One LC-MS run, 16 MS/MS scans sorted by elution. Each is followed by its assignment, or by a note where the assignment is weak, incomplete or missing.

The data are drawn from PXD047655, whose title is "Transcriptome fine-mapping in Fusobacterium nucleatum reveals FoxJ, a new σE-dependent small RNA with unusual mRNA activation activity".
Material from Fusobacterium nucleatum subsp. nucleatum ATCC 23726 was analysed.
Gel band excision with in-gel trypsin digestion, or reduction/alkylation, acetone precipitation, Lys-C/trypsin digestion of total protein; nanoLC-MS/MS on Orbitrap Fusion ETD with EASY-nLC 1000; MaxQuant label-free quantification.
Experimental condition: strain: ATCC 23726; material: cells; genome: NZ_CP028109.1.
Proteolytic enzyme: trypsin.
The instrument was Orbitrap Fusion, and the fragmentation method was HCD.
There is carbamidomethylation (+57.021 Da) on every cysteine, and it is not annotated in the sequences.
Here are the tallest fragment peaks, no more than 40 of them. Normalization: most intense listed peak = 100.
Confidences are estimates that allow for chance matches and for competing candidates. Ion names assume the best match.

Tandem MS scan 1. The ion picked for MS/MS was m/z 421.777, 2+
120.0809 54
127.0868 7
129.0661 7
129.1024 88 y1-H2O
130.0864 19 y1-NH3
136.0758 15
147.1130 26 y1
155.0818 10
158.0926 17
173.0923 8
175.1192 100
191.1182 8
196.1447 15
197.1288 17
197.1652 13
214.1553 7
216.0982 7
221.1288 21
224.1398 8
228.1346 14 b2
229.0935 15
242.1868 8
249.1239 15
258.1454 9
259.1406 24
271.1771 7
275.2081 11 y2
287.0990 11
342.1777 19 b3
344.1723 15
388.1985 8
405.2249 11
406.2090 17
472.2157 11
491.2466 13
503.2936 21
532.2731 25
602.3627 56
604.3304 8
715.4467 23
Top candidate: INNIIKK - 90%
Modifications: none
Theoretical neutral mass: 841.5385 Da
Measured neutral mass: 841.539 Da

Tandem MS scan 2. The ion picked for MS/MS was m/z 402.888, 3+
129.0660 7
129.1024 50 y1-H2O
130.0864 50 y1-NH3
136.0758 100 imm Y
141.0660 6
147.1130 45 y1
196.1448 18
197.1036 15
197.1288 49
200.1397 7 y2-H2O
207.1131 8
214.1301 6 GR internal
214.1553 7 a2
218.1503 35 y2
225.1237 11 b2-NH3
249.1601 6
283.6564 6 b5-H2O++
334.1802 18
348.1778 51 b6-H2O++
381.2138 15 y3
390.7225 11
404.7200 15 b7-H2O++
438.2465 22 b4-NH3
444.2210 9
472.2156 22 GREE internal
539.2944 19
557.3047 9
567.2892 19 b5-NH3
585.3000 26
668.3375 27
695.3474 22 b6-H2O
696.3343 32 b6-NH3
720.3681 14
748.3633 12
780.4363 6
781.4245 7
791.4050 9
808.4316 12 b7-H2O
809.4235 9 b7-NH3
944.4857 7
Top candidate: QLGREELYAK - 90%
Modifications: none
Theoretical neutral mass: 1205.6404 Da
Measured neutral mass: 1205.642 Da

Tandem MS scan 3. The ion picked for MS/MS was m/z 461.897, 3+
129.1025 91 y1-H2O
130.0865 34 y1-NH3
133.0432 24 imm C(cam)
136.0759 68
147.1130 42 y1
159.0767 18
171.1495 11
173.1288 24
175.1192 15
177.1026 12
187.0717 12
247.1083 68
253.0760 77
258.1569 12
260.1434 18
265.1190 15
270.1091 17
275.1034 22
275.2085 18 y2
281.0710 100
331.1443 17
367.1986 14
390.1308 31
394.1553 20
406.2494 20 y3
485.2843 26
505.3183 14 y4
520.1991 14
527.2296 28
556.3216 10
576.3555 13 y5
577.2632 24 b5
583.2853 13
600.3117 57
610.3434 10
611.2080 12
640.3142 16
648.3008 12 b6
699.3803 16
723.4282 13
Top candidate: KGFEDACAVMKK - 99%
Modifications: only the fixed ones
Theoretical neutral mass: 1382.6686 Da
Measured neutral mass: 1382.669 Da

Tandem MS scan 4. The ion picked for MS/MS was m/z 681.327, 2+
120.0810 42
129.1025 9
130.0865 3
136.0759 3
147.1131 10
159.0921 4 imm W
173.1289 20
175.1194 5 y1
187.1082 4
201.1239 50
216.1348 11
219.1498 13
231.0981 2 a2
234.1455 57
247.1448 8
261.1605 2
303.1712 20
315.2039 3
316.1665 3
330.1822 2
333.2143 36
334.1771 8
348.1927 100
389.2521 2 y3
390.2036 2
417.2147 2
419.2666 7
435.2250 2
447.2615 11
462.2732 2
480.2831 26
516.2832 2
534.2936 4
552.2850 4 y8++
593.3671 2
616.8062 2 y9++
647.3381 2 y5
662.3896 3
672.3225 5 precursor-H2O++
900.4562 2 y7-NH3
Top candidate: EEWNREETLR - 90%
Modifications: none
Theoretical neutral mass: 1360.6371 Da
Measured neutral mass: 1360.639 Da

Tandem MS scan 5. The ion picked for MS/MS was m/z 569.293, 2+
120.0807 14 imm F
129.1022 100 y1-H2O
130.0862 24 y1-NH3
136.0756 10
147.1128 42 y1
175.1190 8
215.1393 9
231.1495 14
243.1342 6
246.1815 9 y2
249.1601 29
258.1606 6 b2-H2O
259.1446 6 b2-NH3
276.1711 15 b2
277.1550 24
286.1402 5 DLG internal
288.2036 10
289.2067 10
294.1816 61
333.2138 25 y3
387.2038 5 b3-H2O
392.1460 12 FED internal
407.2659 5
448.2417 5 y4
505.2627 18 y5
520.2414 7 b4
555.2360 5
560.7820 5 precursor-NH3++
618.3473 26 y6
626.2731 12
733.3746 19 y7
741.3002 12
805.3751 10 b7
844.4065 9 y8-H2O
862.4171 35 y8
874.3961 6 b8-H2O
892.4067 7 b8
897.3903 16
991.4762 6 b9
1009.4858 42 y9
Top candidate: KFEDLGDSVK - 99%
Modifications: none
Theoretical neutral mass: 1136.5714 Da
Measured neutral mass: 1136.571 Da

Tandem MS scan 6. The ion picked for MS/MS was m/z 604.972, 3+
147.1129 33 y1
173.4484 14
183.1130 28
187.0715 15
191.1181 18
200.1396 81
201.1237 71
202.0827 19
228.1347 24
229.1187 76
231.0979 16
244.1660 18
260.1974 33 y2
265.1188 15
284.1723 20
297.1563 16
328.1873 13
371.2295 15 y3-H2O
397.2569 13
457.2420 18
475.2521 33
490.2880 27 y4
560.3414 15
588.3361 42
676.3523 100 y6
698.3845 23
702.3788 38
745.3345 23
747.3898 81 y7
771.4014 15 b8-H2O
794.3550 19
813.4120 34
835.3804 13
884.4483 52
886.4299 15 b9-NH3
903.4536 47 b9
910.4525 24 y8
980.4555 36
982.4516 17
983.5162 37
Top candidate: SKGSTLNTNYAGETELK - 90%
Modifications: none
Theoretical neutral mass: 1811.8901 Da
Measured neutral mass: 1811.894 Da

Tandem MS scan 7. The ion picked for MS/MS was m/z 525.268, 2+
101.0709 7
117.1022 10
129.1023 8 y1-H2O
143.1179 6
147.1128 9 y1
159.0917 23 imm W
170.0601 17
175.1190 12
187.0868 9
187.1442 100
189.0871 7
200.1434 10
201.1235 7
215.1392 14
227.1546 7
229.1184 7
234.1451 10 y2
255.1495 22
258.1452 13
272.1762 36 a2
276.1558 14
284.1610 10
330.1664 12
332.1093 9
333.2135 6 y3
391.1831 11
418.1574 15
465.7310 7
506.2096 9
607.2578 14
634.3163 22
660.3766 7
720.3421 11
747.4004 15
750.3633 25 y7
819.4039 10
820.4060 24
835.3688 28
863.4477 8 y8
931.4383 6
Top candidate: WISTNDVSK - 99%
Modifications: none
Theoretical neutral mass: 1048.5189 Da
Measured neutral mass: 1048.521 Da
Apparently also in the isolation window: TLDLTDDEK (2+, m/z 525.25): 215.1392 b2; 276.1558 y2; 330.1664 b3; 391.1831 y3; 506.2096 y4; 607.2578 y5; 720.3421 y6; 835.3688 y7

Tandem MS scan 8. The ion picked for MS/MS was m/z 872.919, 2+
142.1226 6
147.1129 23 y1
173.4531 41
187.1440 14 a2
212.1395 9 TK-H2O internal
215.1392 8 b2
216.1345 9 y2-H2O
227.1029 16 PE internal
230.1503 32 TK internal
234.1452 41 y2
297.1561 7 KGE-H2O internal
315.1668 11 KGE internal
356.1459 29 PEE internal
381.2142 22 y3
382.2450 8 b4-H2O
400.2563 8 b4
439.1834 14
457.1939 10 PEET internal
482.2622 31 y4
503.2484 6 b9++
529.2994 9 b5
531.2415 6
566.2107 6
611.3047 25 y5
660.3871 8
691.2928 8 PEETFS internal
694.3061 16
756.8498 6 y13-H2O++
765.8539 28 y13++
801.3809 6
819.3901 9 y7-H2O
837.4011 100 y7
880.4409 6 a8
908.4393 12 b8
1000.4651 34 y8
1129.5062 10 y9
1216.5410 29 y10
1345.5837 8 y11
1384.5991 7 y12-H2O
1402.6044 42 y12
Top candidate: LTKGESEYPEETFSK - 99%
Modifications: none
Theoretical neutral mass: 1743.8203 Da
Measured neutral mass: 1743.823 Da

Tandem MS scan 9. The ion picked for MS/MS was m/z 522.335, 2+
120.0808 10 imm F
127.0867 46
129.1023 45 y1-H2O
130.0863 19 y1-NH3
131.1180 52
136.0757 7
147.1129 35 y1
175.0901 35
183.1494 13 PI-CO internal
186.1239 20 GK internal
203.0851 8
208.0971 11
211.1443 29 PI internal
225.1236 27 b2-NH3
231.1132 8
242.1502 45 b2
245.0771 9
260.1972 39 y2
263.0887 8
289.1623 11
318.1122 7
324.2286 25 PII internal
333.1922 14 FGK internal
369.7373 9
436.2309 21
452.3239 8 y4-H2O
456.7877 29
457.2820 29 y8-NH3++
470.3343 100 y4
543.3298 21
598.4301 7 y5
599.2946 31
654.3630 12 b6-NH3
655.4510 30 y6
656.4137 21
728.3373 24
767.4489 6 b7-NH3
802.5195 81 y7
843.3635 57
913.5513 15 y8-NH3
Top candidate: IQFGKPIIK - 99%
Modifications: none
Theoretical neutral mass: 1042.6539 Da
Measured neutral mass: 1042.655 Da

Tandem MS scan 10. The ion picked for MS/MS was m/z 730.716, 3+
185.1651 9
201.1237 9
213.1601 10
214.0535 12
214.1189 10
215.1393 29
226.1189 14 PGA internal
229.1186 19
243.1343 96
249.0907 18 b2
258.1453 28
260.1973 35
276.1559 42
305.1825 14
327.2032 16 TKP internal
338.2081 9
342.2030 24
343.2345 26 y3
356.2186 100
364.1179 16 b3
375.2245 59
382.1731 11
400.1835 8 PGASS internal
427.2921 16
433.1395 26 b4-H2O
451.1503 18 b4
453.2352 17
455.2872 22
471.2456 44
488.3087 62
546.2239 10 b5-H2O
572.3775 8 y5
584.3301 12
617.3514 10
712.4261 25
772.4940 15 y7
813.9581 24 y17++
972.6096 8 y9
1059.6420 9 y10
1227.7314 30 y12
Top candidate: TM(ox)DSIPGASSPASSITVTKPVK - 90%
Modifications: oxidation on M2
Theoretical neutral mass: 2189.1249 Da
Measured neutral mass: 2189.126 Da

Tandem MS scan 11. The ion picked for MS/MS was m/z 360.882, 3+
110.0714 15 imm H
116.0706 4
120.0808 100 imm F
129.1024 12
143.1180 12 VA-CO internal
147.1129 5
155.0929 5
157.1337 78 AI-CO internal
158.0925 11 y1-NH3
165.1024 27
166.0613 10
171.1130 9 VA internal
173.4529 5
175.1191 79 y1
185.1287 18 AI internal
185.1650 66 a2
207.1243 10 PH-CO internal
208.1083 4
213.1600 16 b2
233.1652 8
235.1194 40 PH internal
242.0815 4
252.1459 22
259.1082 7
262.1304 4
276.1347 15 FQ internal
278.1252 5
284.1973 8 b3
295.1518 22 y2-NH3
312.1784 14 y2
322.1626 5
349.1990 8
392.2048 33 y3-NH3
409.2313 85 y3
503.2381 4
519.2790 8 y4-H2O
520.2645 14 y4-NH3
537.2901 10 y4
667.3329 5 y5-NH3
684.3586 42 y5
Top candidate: LVAIFQPHR - 99%
Modifications: none
Theoretical neutral mass: 1079.6240 Da
Measured neutral mass: 1079.624 Da

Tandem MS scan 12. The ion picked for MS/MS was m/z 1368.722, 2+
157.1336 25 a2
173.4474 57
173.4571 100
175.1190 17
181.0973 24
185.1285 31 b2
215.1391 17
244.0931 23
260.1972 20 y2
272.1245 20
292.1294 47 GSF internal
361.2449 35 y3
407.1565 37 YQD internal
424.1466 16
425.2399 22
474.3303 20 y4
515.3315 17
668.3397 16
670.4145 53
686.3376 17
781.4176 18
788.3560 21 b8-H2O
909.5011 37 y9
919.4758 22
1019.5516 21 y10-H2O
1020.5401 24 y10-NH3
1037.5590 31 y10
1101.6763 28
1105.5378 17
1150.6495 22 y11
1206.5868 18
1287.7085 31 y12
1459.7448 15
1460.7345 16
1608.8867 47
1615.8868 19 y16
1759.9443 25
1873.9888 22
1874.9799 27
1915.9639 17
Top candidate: AIYQDGGTITTGTGLHIQGSGSFLTLK - 90%
Modifications: none
Theoretical neutral mass: 2735.4130 Da
Measured neutral mass: 2735.429 Da

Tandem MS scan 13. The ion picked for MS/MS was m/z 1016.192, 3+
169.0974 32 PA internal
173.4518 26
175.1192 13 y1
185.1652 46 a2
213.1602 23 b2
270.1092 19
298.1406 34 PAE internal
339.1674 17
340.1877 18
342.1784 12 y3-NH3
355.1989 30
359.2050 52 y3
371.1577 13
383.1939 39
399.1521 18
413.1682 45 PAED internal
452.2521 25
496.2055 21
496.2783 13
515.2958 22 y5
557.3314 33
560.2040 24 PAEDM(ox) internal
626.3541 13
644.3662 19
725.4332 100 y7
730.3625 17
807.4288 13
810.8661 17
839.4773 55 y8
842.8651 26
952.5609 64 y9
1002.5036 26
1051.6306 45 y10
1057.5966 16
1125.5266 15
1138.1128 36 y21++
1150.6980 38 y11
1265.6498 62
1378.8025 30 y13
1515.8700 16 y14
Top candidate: VLPAEDM(ox)PFLEDGTHLDVVLNPLGVPSR - 90%
Modifications: oxidation on M7
Theoretical neutral mass: 3045.5481 Da
Measured neutral mass: 3045.554 Da

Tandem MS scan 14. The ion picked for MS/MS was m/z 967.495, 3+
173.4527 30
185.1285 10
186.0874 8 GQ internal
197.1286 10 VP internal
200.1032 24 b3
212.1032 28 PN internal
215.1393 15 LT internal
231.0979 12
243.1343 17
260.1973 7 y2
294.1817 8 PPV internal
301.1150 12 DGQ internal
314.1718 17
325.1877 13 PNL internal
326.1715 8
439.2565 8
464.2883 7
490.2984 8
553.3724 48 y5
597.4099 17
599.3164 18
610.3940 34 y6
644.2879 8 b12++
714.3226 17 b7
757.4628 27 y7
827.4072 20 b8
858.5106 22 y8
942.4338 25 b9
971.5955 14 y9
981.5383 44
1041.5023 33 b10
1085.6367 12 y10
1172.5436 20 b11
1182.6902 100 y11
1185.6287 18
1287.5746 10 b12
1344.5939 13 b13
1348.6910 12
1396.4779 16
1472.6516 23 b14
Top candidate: AGADYVHIDVMDGQFVPNLTFGPPVIK - 99%
Modifications: none
Theoretical neutral mass: 2899.4579 Da
Measured neutral mass: 2899.463 Da

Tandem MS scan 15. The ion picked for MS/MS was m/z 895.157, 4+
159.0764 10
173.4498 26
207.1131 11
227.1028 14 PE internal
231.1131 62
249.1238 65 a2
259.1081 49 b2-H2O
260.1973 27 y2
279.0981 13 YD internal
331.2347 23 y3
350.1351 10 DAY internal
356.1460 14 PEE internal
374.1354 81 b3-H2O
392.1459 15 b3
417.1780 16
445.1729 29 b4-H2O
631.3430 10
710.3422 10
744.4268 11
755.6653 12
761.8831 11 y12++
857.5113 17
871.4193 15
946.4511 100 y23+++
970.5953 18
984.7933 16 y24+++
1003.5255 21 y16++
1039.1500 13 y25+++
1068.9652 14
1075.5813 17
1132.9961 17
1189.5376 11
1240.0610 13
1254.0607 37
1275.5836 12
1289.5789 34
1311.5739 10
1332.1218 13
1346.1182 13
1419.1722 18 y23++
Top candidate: EFDAYDPEEMTEDVIRDREEMFEQLEALK - 90%
Modifications: none
Theoretical neutral mass: 3576.5912 Da
Measured neutral mass: 3576.599 Da

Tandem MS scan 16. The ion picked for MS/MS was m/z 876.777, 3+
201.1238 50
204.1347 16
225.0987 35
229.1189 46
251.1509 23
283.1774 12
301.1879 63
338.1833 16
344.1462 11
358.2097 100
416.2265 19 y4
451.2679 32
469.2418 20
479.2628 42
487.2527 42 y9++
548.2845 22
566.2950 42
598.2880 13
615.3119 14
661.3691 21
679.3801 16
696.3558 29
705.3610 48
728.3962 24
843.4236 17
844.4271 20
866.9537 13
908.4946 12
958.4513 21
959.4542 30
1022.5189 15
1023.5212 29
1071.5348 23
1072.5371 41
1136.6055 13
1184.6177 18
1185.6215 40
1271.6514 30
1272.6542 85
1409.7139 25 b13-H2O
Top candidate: LVLVADEVAEMQEDLDELSIGPSR - 60% / TVSAQITDLNYVEKSTVSTEDSIK - 5%
Measured neutral mass: 2627.309 Da
Apparently also in the isolation window: DLLHSLLDDLQEGPGK (2+, m/z 875.46): 204.1347 y2; 229.1189 b2; 301.1879 y3; 358.2097 y4; 479.2628 b4; 566.2950 b5; 615.3119 y6; 679.3801 b6; 728.3962 y7; 843.4236 y8; 958.4513 y9; 1022.5189 b9; 1071.5348 y10; 1184.6177 y11; 1271.6514 y12